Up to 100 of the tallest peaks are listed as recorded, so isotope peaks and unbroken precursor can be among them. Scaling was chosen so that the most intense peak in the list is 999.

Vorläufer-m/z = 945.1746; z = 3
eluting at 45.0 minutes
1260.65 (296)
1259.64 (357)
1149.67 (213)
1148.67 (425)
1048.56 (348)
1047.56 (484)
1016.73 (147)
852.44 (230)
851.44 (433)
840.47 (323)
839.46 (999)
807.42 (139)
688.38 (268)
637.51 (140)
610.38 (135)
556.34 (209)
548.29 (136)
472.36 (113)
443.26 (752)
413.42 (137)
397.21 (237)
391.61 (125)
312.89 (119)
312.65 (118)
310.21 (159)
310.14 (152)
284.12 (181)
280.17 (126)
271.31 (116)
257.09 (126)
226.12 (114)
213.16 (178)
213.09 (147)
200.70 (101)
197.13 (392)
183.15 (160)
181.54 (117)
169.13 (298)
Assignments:
443.26 → y4
556.34 → y5 +I
839.46 → y8 +PGE
1148.67 → y11 +PVL
688.38 → b7
851.44 → b8 +Y
1047.56 → b10 +PV
1259.64 → b12 +PD
280.17 → b3-18
213.16 → a2
169.13 → internal PV-28
197.13 → internal PV
213.09 → internal PD
226.12 → internal PQ
284.12 → internal PGE
310.14 → internal PDP
310.21 → internal PVL
397.21 → internal LPGE
840.47 → y8 iso1
852.44 → b8 iso1
1048.56 → b10 iso1
1149.67 → y11 iso1
1260.65 → b12 iso1
Candidate: (+26)-TLGPVGHYPVPDPISEPVLPGEIPQAK
Confidence in the match: 30%
Precursor neutral mass: 2832.502 Da

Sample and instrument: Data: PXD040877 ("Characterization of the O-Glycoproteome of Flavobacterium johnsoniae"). The analysed material came from Flavobacterium johnsoniae UW101. Sample conditions: strain: UW101; extract: SDS-PAGE gel bands, trypsin digest. The enzyme used for digestion was trypsin. Run on Orbitrap Fusion Lumos.